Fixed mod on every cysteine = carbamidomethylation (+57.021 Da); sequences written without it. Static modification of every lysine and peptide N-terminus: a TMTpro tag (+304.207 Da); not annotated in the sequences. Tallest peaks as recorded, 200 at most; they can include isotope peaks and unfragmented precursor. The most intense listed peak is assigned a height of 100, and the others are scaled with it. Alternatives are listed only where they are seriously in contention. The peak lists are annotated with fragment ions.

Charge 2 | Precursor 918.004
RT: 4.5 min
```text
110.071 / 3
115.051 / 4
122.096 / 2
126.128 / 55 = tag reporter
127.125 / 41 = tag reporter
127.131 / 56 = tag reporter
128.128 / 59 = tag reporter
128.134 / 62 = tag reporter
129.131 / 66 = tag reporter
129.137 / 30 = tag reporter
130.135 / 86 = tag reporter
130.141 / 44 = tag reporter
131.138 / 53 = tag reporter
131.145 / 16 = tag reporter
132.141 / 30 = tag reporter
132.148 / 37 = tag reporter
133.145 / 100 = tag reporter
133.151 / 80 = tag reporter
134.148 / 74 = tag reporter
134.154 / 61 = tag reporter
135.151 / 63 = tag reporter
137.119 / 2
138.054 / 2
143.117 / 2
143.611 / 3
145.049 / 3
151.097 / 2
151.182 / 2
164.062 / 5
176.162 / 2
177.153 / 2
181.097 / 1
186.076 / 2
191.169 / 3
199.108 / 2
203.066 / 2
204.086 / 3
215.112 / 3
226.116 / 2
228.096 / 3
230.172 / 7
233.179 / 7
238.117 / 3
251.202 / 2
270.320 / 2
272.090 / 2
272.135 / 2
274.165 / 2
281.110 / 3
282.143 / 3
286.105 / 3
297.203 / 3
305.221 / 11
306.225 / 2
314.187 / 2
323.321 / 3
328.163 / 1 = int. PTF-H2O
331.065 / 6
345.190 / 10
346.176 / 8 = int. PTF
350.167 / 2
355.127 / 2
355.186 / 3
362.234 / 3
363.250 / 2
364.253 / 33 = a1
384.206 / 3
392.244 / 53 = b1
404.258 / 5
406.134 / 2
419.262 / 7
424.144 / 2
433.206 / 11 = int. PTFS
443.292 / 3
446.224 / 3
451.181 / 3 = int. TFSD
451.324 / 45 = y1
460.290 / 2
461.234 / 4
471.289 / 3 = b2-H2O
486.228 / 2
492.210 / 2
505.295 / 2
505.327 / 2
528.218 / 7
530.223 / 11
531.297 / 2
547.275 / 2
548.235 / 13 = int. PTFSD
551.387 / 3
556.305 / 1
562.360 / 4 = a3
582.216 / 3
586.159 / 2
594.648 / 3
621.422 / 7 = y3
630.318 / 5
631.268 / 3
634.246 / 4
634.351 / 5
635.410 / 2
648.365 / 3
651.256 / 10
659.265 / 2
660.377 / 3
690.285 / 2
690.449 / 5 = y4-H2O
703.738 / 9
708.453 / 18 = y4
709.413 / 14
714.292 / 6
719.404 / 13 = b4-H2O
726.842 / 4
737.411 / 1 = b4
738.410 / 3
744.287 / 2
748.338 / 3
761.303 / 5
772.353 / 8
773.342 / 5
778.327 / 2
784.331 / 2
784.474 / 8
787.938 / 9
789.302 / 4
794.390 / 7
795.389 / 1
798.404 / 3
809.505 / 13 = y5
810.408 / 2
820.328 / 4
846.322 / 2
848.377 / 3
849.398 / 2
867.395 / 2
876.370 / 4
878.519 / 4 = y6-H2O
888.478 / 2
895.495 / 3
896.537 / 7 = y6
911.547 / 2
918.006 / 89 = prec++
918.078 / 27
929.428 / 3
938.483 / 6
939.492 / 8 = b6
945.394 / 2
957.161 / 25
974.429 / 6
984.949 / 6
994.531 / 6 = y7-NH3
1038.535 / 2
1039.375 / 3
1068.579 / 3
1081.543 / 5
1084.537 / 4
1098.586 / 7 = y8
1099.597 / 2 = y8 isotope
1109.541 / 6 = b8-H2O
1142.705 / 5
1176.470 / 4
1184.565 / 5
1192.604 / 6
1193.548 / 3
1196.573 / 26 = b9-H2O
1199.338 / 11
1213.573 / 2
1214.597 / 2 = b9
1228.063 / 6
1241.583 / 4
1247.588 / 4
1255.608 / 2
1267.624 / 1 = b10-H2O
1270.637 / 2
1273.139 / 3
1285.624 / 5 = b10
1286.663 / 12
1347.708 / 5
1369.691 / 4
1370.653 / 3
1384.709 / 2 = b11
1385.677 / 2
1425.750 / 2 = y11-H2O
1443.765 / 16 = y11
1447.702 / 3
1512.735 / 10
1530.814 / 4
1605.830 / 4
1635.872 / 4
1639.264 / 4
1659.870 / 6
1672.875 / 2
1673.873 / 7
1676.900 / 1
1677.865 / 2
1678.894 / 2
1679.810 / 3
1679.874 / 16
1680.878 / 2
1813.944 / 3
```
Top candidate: SPTFSDSTSAVK [0.99]
PTMs: only the fixed ones
Calculated monoisotopic mass: 1833.9969 Da
Explained intensity: 70%
Bonds covered: 8 of 11
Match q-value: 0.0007
Protein match: Microtubule-associated protein 1B (MAP1B, P46821)
Protein positions: 1797-1808
Protein's organism: Homo sapiens

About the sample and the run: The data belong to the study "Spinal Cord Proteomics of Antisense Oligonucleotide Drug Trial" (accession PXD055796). Species of origin: Homo sapiens. Sample details: run type: fraction series; material: spinal cord tissue; extract: high-pH reversed-phase peptide fraction; fraction: 87. Proteins were subjected to digestion with trypsin. Acquisition details: instrument Orbitrap Astral, fragmentation HCD.